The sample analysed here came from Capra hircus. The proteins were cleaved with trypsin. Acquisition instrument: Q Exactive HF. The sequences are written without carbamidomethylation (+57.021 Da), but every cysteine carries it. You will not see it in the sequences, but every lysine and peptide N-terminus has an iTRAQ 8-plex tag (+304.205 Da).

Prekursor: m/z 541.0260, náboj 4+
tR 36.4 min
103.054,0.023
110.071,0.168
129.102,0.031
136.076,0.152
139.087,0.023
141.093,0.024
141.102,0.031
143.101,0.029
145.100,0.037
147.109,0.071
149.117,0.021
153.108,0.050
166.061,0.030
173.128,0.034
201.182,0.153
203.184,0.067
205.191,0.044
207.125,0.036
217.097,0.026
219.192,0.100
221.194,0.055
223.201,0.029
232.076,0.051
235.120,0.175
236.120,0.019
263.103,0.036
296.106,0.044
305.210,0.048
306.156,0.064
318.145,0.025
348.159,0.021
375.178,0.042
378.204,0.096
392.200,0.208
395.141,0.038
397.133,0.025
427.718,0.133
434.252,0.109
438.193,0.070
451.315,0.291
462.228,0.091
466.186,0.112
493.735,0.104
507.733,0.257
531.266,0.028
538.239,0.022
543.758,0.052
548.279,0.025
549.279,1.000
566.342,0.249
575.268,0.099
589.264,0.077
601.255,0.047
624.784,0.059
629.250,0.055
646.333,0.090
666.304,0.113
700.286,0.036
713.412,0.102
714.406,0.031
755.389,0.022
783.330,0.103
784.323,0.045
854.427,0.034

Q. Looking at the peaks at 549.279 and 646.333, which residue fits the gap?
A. Peak-to-peak difference 97.054; matches proline (P), residue mass 97.053.

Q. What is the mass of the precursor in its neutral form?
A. It is 2160.075 Da, since (m/z − 1.00728) × 4 gives that value.

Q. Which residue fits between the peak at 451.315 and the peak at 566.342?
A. The match is aspartate (D): gap 115.027, residue mass 115.027.

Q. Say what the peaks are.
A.
- y(1), 451.315
- y(2), 566.342
- y(3), 713.412
- b(1), 434.252
- b(2), 549.279
- b(3), 646.333
- b(4)(2+), 392.200
- b(5), 854.427
- b(5)(2+), 427.718
- b(6)(2+), 507.733
- b(7)(2+), 589.264
- b(8)(2+), 624.784
- b(2)-H2O, 531.266
- b(9)-H2O(2+), 666.304
- int. PH-CO, 207.125
- int. AC, 232.076
- int. PH, 235.120
- int. FD, 263.103
- int. PHA, 306.156
- int. PHAC, 466.186
- int. PHACY, 629.250
- int. PHACYA, 700.286
- immonium H, 110.071
- immonium Y, 136.076
- whole tag, 305.210

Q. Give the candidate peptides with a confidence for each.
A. EDPHACYATVFDK
Match probability: 99%
Also possible: none

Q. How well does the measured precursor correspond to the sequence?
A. A theoretical m/z of 541.0266 puts the error at -1.0 ppm.

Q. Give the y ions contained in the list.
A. y1, y2 and y3.

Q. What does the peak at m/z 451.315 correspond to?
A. The peak at m/z 451.315 is y(1): the last residue (K), charge 1+.